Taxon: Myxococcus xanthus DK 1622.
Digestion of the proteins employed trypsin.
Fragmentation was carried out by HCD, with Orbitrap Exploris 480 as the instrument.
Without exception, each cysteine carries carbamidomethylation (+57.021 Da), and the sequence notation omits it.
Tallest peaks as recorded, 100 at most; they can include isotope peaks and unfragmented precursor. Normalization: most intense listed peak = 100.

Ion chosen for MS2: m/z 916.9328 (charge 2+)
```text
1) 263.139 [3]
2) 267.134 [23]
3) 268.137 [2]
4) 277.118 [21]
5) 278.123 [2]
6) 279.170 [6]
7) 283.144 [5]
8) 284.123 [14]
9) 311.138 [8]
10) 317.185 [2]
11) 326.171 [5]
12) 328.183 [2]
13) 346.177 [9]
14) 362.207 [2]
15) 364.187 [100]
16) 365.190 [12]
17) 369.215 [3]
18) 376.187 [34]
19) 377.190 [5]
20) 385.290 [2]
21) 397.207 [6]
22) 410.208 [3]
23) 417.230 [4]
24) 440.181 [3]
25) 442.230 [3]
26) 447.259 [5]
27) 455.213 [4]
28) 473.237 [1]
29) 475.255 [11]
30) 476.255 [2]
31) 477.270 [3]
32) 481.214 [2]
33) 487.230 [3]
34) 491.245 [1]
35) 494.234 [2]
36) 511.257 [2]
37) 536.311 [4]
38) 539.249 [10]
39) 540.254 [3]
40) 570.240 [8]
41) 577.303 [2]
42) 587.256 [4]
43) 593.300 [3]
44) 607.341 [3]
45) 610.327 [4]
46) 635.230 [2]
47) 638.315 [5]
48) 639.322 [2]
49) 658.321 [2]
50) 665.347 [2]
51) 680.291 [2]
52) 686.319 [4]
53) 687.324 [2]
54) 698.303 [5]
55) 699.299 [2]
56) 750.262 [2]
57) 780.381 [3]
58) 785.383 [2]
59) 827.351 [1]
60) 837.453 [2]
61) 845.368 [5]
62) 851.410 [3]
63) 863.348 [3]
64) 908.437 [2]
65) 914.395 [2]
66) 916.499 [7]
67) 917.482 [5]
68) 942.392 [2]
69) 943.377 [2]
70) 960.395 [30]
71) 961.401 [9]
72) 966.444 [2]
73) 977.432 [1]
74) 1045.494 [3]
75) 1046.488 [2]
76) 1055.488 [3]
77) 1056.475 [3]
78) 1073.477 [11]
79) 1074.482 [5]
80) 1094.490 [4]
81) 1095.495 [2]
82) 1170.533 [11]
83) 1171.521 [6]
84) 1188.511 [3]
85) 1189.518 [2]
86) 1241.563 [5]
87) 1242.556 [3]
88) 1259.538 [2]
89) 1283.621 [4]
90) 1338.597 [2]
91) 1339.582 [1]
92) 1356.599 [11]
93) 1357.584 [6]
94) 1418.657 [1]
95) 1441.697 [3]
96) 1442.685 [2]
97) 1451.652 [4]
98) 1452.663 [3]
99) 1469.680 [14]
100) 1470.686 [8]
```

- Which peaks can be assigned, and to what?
  267.134 y2 +TF
364.187 y3 +P
477.270 y4 +I
1339.582 y11
284.123 b3 +DAP
397.207 b4 +L
607.341 b6 +PL
851.410 b8 +DE
966.444 b9 +D
1094.490 b10 +Q
1241.563 b11 +F
1356.599 b12 +D
1469.680 b13 +I
346.177 y3-H2O
1418.657 y12-H2O
1338.597 b12-H2O
1451.652 b13-H2O
369.215 a4
326.171 internal-PLD
376.187 internal-FDI
455.213 internal-PLDE
473.237 internal-FDIP
536.311 internal-PLPLD
570.240 internal-PLDED
665.347 internal-PLPLDE
698.303 internal-PLDEDQ
268.137 y2+i
365.190 y3+i
377.190 internal-FDI+i
1095.495 b10+i
1242.556 b11+i
1452.663 b13-H2O+i
1470.686 b13+i

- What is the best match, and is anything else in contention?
  DAPLPLDEDQFDIPTF - very high, 99%

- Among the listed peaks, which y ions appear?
  y2, y3, y4 and y11.

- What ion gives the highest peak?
  Peak m/z 364.187 -> y3: the last 3 residues (PTF), charge 1+.

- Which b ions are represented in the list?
  b3, b4, b6, b8, b9, b10, b11, b12 and b13.